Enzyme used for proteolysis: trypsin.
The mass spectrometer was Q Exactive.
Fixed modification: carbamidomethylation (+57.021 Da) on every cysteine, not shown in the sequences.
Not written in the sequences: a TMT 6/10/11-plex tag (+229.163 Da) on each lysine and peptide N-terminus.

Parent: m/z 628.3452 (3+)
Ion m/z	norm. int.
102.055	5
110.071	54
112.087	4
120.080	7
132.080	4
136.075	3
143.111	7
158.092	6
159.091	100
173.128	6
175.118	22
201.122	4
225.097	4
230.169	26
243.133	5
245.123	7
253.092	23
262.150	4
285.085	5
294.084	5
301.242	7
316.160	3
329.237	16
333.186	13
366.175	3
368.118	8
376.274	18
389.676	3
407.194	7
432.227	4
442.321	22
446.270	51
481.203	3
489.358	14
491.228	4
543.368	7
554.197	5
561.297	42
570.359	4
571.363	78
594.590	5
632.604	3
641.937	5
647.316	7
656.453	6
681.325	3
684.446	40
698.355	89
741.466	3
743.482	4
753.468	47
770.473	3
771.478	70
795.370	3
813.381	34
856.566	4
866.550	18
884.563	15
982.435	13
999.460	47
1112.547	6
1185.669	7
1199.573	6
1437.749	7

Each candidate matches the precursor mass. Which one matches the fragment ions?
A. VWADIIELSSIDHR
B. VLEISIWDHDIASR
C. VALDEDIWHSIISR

Answer: B

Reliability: very strong
Ions assigned: imm. E (102.06), imm. H (110.07), imm. R-NH3 (112.09), y(1)-NH3 (158.09), imm. W (159.09), int IS-CO (173.13), y(1) (175.12), int IS (201.12), int DH-CO (225.10), tag ion (230.17), int LE (243.13), y(2)-NH3 (245.12), int DH (253.09), y(2) (262.15), a(1) (301.24), y(3)-NH3 (316.16), b(1) (329.24), y(3) (333.19), int HDI (366.18), int DHD (368.12), y(7)++ (407.19), b(2) (442.32), y(4) (446.27), int DHDI (481.20), y(8)-H2O++ (491.23), a(3) (543.37), int WDHD (554.20), y(5) (561.30), b(3) (571.36), a(4) (656.45), y(6)-NH3 (681.33), b(4) (684.45), y(6) (698.36), a(5) (743.48), b(5)-H2O (753.47), b(5) (771.48), y(7)-H2O (795.37), y(7) (813.38), a(6) (856.57), b(6)-H2O (866.55), b(6) (884.56), y(8)-NH3 (982.44), y(8) (999.46), y(9) (1112.55), b(8) (1185.67), y(10) (1199.57), b(10) (1437.75)